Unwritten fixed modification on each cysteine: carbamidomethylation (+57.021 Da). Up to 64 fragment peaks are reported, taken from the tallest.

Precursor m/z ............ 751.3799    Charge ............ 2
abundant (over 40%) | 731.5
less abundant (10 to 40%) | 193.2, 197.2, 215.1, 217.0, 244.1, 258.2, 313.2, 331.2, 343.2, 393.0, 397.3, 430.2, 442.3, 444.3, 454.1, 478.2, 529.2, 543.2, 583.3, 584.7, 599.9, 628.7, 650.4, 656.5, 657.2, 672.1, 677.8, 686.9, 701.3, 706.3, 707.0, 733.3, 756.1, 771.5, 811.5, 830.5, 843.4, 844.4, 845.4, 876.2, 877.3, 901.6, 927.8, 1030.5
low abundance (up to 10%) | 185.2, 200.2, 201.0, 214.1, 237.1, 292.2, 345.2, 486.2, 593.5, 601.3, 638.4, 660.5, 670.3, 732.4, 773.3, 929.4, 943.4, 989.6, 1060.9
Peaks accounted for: 331.2 = y3, 478.2 = y4, 731.5 = y7, 830.5 = y8, 901.6 = y9, 1030.5 = y10, 686.9 = y14^2, 601.3 = b6, 771.5 = b8, 313.2 = y3-H2O, 397.3 = b4-H2O, 583.3 = b6-H2O, 215.1 = a2, 444.3 = a5, 732.4 = y7 13C
Candidate: ELN[Deamidated]GGEAVPGVFPSK, 85%
Calculated monoisotopic mass: 1500.7460 Da; Explained intensity: 33%; Bonds covered: 7 of 14; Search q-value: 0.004; Species: Mus musculus; Neutral mass: 1500.745 Da; Residues the ladder does not order: L2-G5, P9-V11, P13-K15

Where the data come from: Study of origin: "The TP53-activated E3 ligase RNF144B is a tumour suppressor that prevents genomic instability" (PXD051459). Species of origin: Mus musculus. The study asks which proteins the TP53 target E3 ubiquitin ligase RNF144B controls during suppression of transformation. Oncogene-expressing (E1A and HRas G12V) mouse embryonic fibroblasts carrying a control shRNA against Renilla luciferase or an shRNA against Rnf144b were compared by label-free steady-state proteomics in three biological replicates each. The sample: material: oncogene-expressing (E1A, HRas G12V) mouse embryonic fibroblasts; genotype: control shRNA (Renilla); medium: DMEM with 10% FBS. Peptides were produced with trypsin as the protease. Peptides were fragmented with HCD and the spectra were recorded on Orbitrap Eclipse. Expect fragment mass errors of up to 0.5 m/z.